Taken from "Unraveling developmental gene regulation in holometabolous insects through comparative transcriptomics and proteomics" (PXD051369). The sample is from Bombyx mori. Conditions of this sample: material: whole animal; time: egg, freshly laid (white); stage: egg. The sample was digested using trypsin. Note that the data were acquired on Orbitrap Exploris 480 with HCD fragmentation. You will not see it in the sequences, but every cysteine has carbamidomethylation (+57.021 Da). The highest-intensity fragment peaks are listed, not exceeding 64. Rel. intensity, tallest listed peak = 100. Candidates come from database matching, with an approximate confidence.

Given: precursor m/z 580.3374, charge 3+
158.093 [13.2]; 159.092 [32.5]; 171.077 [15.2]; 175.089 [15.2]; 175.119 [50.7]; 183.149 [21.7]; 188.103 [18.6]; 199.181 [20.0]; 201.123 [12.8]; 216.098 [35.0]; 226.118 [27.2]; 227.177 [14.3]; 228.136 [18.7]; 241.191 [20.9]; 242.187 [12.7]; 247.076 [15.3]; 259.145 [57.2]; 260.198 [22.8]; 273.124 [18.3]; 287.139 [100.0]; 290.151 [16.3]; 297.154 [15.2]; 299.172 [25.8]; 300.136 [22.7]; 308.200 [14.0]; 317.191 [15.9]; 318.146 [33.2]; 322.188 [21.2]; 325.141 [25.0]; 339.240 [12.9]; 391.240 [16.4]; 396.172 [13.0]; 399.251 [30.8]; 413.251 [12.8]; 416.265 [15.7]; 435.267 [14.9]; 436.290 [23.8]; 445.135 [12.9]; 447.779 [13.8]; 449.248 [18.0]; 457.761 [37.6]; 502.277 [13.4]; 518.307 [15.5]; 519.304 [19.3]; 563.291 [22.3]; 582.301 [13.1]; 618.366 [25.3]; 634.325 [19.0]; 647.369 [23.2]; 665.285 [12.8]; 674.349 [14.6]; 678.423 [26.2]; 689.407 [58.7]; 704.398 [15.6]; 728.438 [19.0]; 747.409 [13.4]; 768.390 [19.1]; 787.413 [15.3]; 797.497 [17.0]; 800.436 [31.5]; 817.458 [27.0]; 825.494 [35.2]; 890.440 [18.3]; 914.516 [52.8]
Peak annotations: 689.407 is y6 | 914.516 is y8 | 457.761 is y8(2+) | 825.494 is b7 | 800.436 is y7-17 | 817.458 is y7 | 678.423 is b6 | 299.172 is QAV internal | 618.366 is y5 | 436.290 is b4 | 260.198 is y2 | 519.304 is y4 | 728.438 is PLKLEF internal | 449.248 is y8-17(2+) | 797.497 is a7 | 391.240 is y3 | 308.200 is b3 | 502.277 is y4-17 | 339.240 is PLK internal | 413.251 is b7(2+) | 242.187 is y2-18
Likeliest peptide: PPLKLEFPQAVQMLK
Assignment confidence: near certain, 99%
Not ruled out: nothing close
Modified residues: none; Molecular formula: C82H135N19O20S; Monoisotopic mass: 1737.9851 Da; Precursor error: +3.0 ppm; Intensity explained: 35%; Bonds covered: 10 of 14; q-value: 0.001; Source protein: Aspartate--tRNA ligase, cytoplasmic (A0A8R2M3E1); Neutral mass: 1737.990 Da; Residues the ladder does not order: P1-L3, L5-E6, L14-K15